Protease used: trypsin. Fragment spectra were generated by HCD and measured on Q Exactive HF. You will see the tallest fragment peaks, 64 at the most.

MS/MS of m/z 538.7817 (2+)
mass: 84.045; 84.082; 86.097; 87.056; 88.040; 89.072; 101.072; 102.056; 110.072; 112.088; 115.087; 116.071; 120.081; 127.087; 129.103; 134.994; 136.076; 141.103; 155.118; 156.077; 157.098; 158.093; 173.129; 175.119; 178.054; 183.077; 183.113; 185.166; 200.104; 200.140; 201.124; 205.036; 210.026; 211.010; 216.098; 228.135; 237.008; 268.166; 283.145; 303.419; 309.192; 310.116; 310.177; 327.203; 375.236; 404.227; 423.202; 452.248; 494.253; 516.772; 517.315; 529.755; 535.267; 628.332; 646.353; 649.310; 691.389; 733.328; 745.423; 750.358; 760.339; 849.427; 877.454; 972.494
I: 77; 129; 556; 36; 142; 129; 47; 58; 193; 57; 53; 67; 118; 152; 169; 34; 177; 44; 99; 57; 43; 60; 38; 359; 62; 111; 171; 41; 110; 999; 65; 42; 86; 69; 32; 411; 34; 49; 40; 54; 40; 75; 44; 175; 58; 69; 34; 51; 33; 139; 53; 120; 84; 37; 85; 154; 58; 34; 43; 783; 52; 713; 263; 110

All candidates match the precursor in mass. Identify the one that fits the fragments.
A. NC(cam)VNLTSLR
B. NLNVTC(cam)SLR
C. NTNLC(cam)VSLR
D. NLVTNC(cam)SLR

D

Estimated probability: 99%
Explained peaks: 86.10 imm L/I; 87.06 a1; 112.09 imm R-17; 158.09 y1-17; 173.13 int. VT-28; 175.12 y1; 183.11 int. VT-18; 200.14 a2; 201.12 int. VT; 216.10 int. TN; 228.14 b2; 309.19 b3-18; 310.18 b3-17; 327.20 b3; 375.24 y3; 535.27 y4; 649.31 y5; 733.33 y6-17; 750.36 y6; 849.43 y7